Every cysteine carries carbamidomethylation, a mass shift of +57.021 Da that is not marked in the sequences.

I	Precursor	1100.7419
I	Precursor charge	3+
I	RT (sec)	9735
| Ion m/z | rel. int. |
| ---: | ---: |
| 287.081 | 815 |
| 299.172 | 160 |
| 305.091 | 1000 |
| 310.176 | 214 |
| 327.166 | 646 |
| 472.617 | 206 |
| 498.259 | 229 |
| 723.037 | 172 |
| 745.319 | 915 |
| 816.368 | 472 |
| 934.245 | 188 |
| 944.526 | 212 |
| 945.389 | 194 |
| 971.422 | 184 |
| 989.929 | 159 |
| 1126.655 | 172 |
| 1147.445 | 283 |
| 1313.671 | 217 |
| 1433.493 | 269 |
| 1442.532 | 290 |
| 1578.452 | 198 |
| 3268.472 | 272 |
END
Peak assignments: 310.176 (y2 +YK); 498.259 (y4 +ST); 745.319 (y6 +SC); 816.368 (y7 +A); 945.389 (y8 +E); 1147.445 (y10 +SD); 305.091 (b3 +GSC); 971.422 (b9); 1433.493 (y25-NH3++); 287.081 (b3-H2O)
Leading candidate: GSCIPNDQVCDMTNDCGDNSDEASCSTYK (very likely, 90%)
Modified residues: only the fixed ones
Elemental formula: C125H194N38O57S5
Monoisotopic mass: 3299.2054 Da
Error: -0.5 ppm
Share of listed intensity explained: 61%
Bond coverage: 8 of 28
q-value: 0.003
Protein match: MAM domain-containing protein (TRIADDRAFT_64188, B3S5U0)
Protein positions: 2929-2957
Precursor neutral mass: 3299.204 Da

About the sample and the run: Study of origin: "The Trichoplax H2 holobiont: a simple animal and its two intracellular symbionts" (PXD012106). Species: Trichoplax sp. H2. Recorded for this sample: material: whole animals. Protease: trypsin. How were the spectra acquired? On Q Exactive, using HCD.